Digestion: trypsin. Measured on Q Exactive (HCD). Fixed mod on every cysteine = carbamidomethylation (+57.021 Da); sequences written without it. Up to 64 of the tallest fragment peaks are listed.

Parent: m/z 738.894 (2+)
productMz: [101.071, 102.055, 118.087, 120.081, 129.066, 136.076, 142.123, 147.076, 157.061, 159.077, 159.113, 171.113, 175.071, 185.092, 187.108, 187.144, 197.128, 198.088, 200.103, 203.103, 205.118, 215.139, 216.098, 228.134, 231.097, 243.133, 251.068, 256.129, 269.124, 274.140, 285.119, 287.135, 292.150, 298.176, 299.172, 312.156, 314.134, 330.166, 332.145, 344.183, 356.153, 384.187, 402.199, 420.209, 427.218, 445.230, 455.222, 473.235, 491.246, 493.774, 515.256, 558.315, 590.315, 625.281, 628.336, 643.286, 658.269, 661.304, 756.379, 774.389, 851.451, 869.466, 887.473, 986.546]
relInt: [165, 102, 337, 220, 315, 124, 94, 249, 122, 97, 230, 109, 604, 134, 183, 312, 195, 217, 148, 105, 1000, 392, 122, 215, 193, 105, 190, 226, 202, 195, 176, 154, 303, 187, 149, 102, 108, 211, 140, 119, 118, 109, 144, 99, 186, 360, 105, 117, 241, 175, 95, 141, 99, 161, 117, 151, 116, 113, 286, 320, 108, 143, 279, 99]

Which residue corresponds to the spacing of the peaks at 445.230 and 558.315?
Delta = 113.085; match: leucine or isoleucine (L/I) (residue mass 113.084).

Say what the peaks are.
m/z 118.087: y1+ +V
m/z 205.118: y2+ +S
m/z 292.150: y3+ +S
m/z 420.209: y5+ +GA
m/z 491.246: y6+ +A
m/z 590.315: y7+ +V
m/z 215.139: b2+ +IT
m/z 445.230: b4+ +TE
m/z 558.315: b5+ +L
m/z 774.389: b7+ +SE
m/z 887.473: b8+ +I
m/z 986.546: b9+ +V
m/z 187.108: y2-H2O+
m/z 274.140: y3-H2O+
m/z 402.199: y5-H2O+
m/z 473.235: y6-H2O+
m/z 197.128: b2-H2O+
m/z 298.176: b3-H2O+
m/z 427.218: b4-H2O+
m/z 756.379: b7-H2O+
m/z 869.466: b8-H2O+
m/z 187.144: a2+
m/z 101.071: internal-AG-CO
m/z 129.066: internal-AG
m/z 147.076: internal-SS-CO
m/z 157.061: internal-SS-H2O
m/z 159.077: internal-AS
m/z 171.113: internal-VA
m/z 175.071: internal-SS
m/z 185.092: internal-TT-H2O
m/z 198.088: internal-GAS-H2O
m/z 200.103: internal-AGA
m/z 203.103: internal-TT
m/z 216.098: internal-GAS
m/z 228.134: internal-VAG
m/z 231.097: internal-TE
m/z 243.133: internal-EL
m/z 287.135: internal-AGAS
m/z 299.172: internal-VAGA
m/z 312.156: internal-ELS-H2O
m/z 314.134: internal-TTE-H2O
m/z 330.166: internal-ELS
m/z 332.145: internal-TTE
m/z 344.183: internal-TEL
m/z 102.055: imm. E

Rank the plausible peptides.
ITTELSEIVAGASSV
P(correct): 99%
Not ruled out: none in contention

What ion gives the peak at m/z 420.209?
At m/z 420.209 the ion is y5+, which denotes the last 5 residues (GASSV), charge 1+.

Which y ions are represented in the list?
y1, y2, y3, y5, y6 and y7.

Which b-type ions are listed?
b2, b4, b5, b7, b8 and b9.